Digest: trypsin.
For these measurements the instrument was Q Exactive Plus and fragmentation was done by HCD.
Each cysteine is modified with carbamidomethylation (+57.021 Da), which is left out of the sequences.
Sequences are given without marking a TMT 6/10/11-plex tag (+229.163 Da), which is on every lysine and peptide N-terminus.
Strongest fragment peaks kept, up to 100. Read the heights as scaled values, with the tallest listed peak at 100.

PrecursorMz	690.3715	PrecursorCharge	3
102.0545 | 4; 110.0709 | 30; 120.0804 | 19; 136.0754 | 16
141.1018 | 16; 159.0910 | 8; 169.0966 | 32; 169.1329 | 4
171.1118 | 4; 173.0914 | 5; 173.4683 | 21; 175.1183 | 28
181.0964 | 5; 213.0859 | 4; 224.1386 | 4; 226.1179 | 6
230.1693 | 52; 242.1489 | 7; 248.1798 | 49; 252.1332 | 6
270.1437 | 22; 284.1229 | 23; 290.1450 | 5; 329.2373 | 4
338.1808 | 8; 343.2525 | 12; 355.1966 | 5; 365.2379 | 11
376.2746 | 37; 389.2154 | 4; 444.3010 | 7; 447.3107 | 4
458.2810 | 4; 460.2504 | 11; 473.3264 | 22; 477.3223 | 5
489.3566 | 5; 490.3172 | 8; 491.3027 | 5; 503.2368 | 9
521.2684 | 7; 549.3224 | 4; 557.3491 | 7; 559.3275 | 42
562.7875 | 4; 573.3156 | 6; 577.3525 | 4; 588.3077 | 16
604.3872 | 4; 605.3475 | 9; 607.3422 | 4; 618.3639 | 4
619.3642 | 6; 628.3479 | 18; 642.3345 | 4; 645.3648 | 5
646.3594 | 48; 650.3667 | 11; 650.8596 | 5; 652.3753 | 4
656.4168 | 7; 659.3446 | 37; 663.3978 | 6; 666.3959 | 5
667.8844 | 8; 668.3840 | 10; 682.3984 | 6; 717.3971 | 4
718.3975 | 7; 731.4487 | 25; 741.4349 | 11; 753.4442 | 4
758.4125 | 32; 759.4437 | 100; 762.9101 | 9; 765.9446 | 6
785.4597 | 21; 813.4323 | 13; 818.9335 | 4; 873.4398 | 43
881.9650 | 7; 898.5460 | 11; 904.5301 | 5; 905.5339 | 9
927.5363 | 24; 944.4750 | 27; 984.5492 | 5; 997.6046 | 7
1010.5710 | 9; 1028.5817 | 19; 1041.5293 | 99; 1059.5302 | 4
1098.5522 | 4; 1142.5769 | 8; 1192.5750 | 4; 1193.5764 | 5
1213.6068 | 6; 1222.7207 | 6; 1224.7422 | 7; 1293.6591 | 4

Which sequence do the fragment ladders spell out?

The precursor ion (m/z 690.3715, charge 3+) has a neutral mass of 2068.093 Da.

Reading from the C-terminal end, the y series starts at water plus a proton (19.018):
y1 175.1183: +156.1005 = R
y2 290.1450: +115.0267 = D
y3 389.2154: +99.0704 = V
y4 460.2504: +71.0350 = A
y5 588.3077: +128.0573 = Q
y6 659.3446: +71.0369 = A
y7 758.4125: +99.0679 = V
y8 873.4398: +115.0273 = D
y9 944.4750: +71.0352 = A
y10 1041.5293: +97.0543 = P
y11 1142.5769: +101.0476 = T
y12 1213.6068: +71.0299 = A
Interval from the last y ion to the full peptide (MH+): 855.49 = an unassigned stretch

b ladder, starting at 1.007 for a proton, read from the N-terminus:
b1 343.2525: +342.2452 = L/I with the terminal +229.16
b2 444.3010: +101.0485 = T
b3 559.3275: +115.0265 = possibly D
b4 646.3594: +87.0319 = S
b5 759.4437: +113.0843 = L/I
b7 927.5363: +168.0926 = a gap, perhaps A + P
b8 1028.5817: +101.0454 = T

From b 759.4437, y 1213.6068 and the neutral mass: 97.06 = P

What the steps support is LT[gap 115.0265]SLPATPADVAQAVDR; they leave the rest open. Any L could be I.

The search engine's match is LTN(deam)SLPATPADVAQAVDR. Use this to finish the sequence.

- N(deam): calculated 115.027, observed 115.0265
Total: 2068.100 Da calculated, 2068.093 Da from the precursor.

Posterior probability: 0.99
Annotated peaks:
759.4437	b5
1041.5293	y10
230.1693	tag ion
646.3594	b4
873.4398	y8
559.3275	b3
659.3446	y6
169.0966	int PA
758.4125	y7
175.1183	y1
944.4750	y9
731.4487	a5
927.5363	b7
284.1229	int PAD
270.1437	int PAT
1028.5817	b8
628.3479	b4-H2O
588.3077	y5
141.1018	int PA-CO
343.2525	b1
741.4349	b5-H2O
460.2504	y4
1010.5710	b8-H2O
1142.5769	y11
521.2684	y10^2
444.3010	b2
252.1332	int PAT-H2O
1213.6068	y12
173.0914	int AT
290.1450	y2
171.1118	int VA
618.3639	a4
389.2154	y3
562.7875	y11-H2O^2